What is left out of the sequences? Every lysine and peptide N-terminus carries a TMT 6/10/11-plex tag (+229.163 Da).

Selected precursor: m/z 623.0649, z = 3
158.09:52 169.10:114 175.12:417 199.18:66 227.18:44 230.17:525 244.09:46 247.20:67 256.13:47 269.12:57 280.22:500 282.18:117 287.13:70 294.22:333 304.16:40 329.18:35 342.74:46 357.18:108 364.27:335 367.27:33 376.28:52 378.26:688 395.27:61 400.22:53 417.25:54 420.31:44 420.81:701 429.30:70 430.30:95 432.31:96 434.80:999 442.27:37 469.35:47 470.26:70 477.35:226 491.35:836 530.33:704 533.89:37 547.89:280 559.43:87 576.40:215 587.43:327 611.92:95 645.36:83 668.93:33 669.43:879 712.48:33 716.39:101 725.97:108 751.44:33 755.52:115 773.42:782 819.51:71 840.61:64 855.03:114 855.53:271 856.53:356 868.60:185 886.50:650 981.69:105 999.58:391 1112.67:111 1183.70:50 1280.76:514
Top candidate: KPAIIIGADLLER
Match confidence: 99%
Chemical formula: C80[13C]8H153N19[15N]2O22; Observed mass: 1866.173 Da
Fragment assignments: 175.12: y1 | 304.16: y2 | 417.25: y3 | 530.33: y4 | 645.36: y5 | 716.39: y6 | 773.42: y7 | 886.50: y8 | 999.58: y9 | 1112.67: y10 | 1183.70: y11 | 1280.76: y12 | 587.43: b1 | 294.22: b1(2+) | 342.74: b2(2+) | 755.52: b3 | 378.26: b3(2+) | 868.60: b4 | 434.80: b4(2+) | 981.69: b5 | 491.35: b5(2+) | 547.89: b6(2+) | 576.40: b7(2+) | 611.92: b8(2+) | 669.43: b9(2+) | 725.97: b10(2+) | 158.09: y1-NH3 | 287.13: y2-NH3 | 400.22: y3-NH3 | 559.43: a1 | 840.61: a4 | 169.10: internal PA | 199.18: internal II-CO | 227.18: internal II | 244.09: internal GAD | 282.18: internal PAI | 357.18: internal IGAD | 395.27: internal PAII | 230.17: intact tag

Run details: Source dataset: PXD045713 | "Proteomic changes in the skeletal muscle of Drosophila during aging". Derived from Drosophila melanogaster. Sample details: run type: fraction series; strain: w1118; material: thorax (skeletal muscle), male; mixed conditions: age 1 week and 8 weeks; fraction: 11. Protein cleavage by trypsin. Measured on Orbitrap Fusion (HCD).